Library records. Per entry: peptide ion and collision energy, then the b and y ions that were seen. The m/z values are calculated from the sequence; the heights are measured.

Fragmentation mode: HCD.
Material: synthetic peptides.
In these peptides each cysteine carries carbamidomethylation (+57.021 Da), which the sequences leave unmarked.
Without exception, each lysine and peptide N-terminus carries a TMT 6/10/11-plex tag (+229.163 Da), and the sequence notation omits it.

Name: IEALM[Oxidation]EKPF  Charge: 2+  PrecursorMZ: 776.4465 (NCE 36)
263.139=23 <y2>|343.254=70 <b1>|472.297=100 <b2>|543.334=90 <b3>|620.397=39 <y3>|645.381=23 <b7(2+)>|656.418=78 <b4>|693.907=2 <b8(2+)>|749.440=23 <y4>|803.453=6 <b5>|
896.475=3 <y5>|932.496=11 <b6>|1009.559=2 <y6>|1080.596=3 <y7>|1209.639=5 <y8>

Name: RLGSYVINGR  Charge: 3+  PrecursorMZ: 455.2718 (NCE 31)
175.119=38 <y1>|193.639=6 <b1(2+)>|232.140=10 <y2>|322.208=8 <b4(2+)>|346.183=42 <y3>|386.271=5 <b1>|403.740=25 <b5(2+)>|453.274=57 <b6(2+)>|459.267=100 <y4>|509.816=27 <b7(2+)>|
558.336=55 <y5>|566.837=29 <b8(2+)>|595.348=30 <b9(2+)>|721.399=17 <y6>|806.472=15 <b5>|808.431=6 <y7>|865.453=8 <y8>|905.541=13 <b6>|978.537=10 <y9>

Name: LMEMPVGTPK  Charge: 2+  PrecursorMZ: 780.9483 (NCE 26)
343.254=34 <b1>|376.276=6 <y1>|414.263=2 <y6(2+)>|473.328=80 <y2>|474.295=19 <b2>|479.783=1 <y7(2+)>|574.376=8 <y3>|603.337=60 <b3>|631.398=27 <y4>|730.466=5 <y5>|
734.378=95 <b4>|827.519=100 <y6>|831.431=4 <b5>|930.499=20 <b6>|958.559=29 <y7>|987.520=9 <b7>|1087.602=16 <y8>|1088.568=38 <b8>|1218.642=21 <y9>

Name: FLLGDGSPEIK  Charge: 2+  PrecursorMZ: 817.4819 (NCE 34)
376.276=71 <y1>|377.239=82 <b1>|489.360=43 <y2>|490.323=82 <b2>|603.407=69 <b3>|618.402=4 <y3>|660.428=14 <b4>|715.455=80 <y4>|775.455=100 <b5>|802.487=17 <y5>|
832.477=15 <b6>|859.509=87 <y6>|919.509=34 <b7>|974.536=11 <y7>|1031.557=45 <y8>|1144.641=20 <y9>|1145.604=19 <b9>|1257.725=13 <y10>|1258.688=12 <b10>

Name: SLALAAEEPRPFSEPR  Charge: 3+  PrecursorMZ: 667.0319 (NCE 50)
175.119=74 <y1>|272.172=100 <y2>|317.202=41 <b1>|401.214=1 <y3>|430.286=40 <b2>|488.246=5 <y4>|493.264=2 <y8(2+)>|501.323=73 <b3>|614.407=43 <b4>|635.315=5 <y5>|
685.445=27 <b5>|732.367=19 <y6>|756.482=9 <b6>|885.524=5 <b7>|1014.567=2 <b8>

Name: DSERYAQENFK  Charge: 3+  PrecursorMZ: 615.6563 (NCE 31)
345.197=50 <b1>|359.190=50 <b4(2+)>|376.276=64 <y1>|440.722=14 <b5(2+)>|476.240=14 <b6(2+)>|523.344=50 <y2>|540.270=29 <b7(2+)>|561.272=29 <b3>|604.791=79 <b8(2+)>|637.387=93 <y3>|
642.849=50 <y8(2+)>|661.812=36 <b9(2+)>|707.370=7 <y9(2+)>|735.347=21 <b10(2+)>|750.886=100 <y10(2+)>|766.430=50 <y4>|894.488=21 <y5>|965.525=14 <y6>|1128.589=21 <y7>

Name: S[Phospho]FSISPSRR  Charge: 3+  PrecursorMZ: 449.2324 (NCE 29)
175.119=53 <y1>|258.156=68 <y4(2+)>|301.672=100 <y5(2+)>|358.214=32 <y6(2+)>|397.169=25 <b1>|401.730=20 <y7(2+)>|418.252=11 <y3>|475.264=63 <y8(2+)>|515.305=69 <y4>|544.237=5 <b2>|
586.289=28 <b8(2+)>|602.337=31 <y5>|631.269=31 <b3>|744.353=9 <b4>

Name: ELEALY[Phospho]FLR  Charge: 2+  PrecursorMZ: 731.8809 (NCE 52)
175.119=81 <y1>|288.203=8 <y2>|359.213=78 <b1>|435.271=6 <y3>|472.297=35 <b2>|601.339=100 <b3>|672.377=63 <b4>|678.301=3 <y4>|785.461=13 <b5>|791.385=2 <y5>|
862.422=2 <y6>

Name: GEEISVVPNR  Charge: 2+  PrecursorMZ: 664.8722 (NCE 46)
175.119=69 <y1>|287.192=14 <b1>|289.162=4 <y2>|386.215=43 <y3>|416.234=40 <b2>|485.283=10 <y4>|545.277=100 <b3>|584.352=5 <y5>|658.361=55 <b4>|671.383=12 <y6>|
745.393=90 <b5>|784.468=10 <y7>|844.461=13 <b6>|913.510=5 <y8>|943.530=3 <b7>

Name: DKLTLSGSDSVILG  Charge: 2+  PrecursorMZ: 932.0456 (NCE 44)
189.123=5 <y2>|345.197=15 <b1>|587.366=13 <b7(2+)>|630.882=12 <b8(2+)>|688.395=100 <b9(2+)>|702.455=8 <b2>|731.911=23 <b10(2+)>|781.445=1 <b11(2+)>|815.539=6 <b3>|916.587=7 <b4>|
1029.671=4 <b5>|1116.703=2 <b6>|1375.783=7 <b9>|1462.815=1 <b10>

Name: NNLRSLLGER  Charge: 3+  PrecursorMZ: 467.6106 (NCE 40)
175.119=100 <y1>|304.162=2 <y2>|344.213=22 <b1>|361.183=27 <y3>|364.224=17 <b4(2+)>|407.740=11 <b5(2+)>|415.746=2 <y7(2+)>|458.256=60 <b2>|464.282=15 <b6(2+)>|472.288=4 <y8(2+)>|
474.267=34 <y4>|520.824=8 <b7(2+)>|529.309=5 <y9(2+)>|549.335=16 <b8(2+)>|571.340=18 <b3>|587.351=17 <y5>|613.856=12 <b9(2+)>|674.383=40 <y6>|814.473=5 <b5>|927.557=3 <b6>

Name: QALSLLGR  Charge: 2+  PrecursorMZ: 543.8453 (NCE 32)
175.119=100 <y1>|232.140=21 <y2>|345.224=10 <y3>|358.229=69 <b1>|429.266=51 <b2>|458.309=11 <y4>|542.350=47 <b3>|545.341=23 <y5>

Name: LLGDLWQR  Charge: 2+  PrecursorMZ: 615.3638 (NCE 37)
175.119=45 <y1>|303.178=5 <y2>|343.254=35 <b1>|456.338=15 <b2>|489.257=5 <y3>|513.360=5 <b3>|602.341=81 <y4>|628.387=100 <b4>|717.368=3 <y5>|741.471=50 <b5>|
774.389=15 <y6>|887.473=26 <y7>|927.550=15 <b6>|1055.609=10 <b7>